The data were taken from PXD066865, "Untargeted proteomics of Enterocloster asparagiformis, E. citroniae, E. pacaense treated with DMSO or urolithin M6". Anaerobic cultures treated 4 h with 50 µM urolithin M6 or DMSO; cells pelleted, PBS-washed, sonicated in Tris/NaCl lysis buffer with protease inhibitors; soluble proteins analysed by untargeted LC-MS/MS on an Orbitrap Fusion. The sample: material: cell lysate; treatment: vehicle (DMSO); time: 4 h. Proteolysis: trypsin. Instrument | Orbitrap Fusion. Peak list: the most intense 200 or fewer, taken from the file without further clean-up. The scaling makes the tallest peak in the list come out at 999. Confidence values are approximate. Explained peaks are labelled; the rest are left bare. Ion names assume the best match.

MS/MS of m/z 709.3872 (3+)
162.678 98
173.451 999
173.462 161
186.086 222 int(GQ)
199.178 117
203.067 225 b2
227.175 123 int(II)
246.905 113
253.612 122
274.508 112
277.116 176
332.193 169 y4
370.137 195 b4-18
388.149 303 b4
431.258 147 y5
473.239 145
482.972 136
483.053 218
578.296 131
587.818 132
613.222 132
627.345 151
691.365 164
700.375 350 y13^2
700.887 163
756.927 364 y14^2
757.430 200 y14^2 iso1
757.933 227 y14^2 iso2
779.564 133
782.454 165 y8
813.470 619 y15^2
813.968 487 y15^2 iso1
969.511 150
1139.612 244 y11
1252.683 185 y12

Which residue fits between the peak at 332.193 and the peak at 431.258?
The distance between the peaks is 99.065, which fits the residue mass of valine (V), 99.068.

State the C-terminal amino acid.
Lysine (K)

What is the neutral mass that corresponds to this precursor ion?
In daltons, 2125.140, from (m/z − 1.00728) × 3.

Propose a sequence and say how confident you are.
SDGQIILFIDELHTIVGAGK
Confidence in the match: high, 99%

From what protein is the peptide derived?
Chaperone protein ClpB (clpB, A0A3E2VEA8, Enterocloster citroniae), residues 269 to 288; the same sequence is also encoded elsewhere (other genes: 2).

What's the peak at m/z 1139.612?
m/z 1139.612 is identified as y11, representing the last 11 residues (DELHTIVGAGK), charge 1+.